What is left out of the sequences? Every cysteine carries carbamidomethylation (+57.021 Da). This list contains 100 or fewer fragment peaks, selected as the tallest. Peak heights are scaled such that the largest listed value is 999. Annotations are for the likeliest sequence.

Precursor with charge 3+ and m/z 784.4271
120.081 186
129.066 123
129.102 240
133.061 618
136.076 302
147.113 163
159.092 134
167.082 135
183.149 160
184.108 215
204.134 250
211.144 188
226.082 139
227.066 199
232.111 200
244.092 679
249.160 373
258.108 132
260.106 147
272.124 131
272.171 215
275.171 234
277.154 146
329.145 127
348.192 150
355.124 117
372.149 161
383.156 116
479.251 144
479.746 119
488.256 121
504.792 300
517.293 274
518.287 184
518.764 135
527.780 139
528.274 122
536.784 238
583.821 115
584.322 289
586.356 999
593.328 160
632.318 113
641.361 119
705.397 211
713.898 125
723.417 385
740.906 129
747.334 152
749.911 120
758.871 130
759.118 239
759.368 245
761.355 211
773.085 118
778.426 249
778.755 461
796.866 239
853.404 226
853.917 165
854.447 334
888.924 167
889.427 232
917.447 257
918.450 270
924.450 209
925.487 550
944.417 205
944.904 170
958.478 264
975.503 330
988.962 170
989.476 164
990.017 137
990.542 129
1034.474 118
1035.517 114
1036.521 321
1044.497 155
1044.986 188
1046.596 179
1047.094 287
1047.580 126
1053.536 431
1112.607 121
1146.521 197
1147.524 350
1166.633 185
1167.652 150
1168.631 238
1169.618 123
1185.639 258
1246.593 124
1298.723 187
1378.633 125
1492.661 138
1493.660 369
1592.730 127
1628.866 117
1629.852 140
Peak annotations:
y1 +K: 147.113
y2 +G: 204.134
y3 +A: 275.171
y6 +PTL: 586.356
y7 +H: 723.417
y8 +M: 854.447
y9 +A: 925.487
y10 +Q: 1053.536
y11 +I: 1166.633
y11++: 583.821
y19++: 1046.596
b2 +QM: 260.106
b8: 975.503
b8++: 488.256
b9++ +P: 536.784
b10 +L: 1185.639
b10++: 593.328
b11 +I: 1298.723
b12++ +Q: 713.898
b14 +AM: 1628.866
y1-H2O: 129.102
y7-H2O: 705.397
y10-NH3: 1036.521
y10-NH3++: 518.764
b8-NH3: 958.478
b8-H2O++: 479.251
b8-NH3++: 479.746
b9-H2O++: 527.780
b9-NH3++: 528.274
b10-NH3: 1168.631
b10-H2O++: 584.322
b11-NH3++: 641.361
b13-NH3++: 740.906
a2: 232.111
parent-H2O+++: 778.426
parent-NH3+++: 778.755
int AG: 129.066
int PL-CO: 183.149
int PL: 211.144
F immonium: 120.081
y19++ iso1: 1047.094
Call: QMLGERLFPLIQAMHPTLAGK
Confidence: 0.99
PTMs: none
Calculated mass: 2350.2654 Da
Bond coverage: 12 of 20
Order taken from the database: Q1-M2, L3-F8, P16-L18

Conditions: The origin of the sample is Homo sapiens. Sample details: strain: HEK293; material: cells; method: affinity purification LC-MS/MS, Q Exactive. Digested with trypsin. Fragmentation technique: HCD.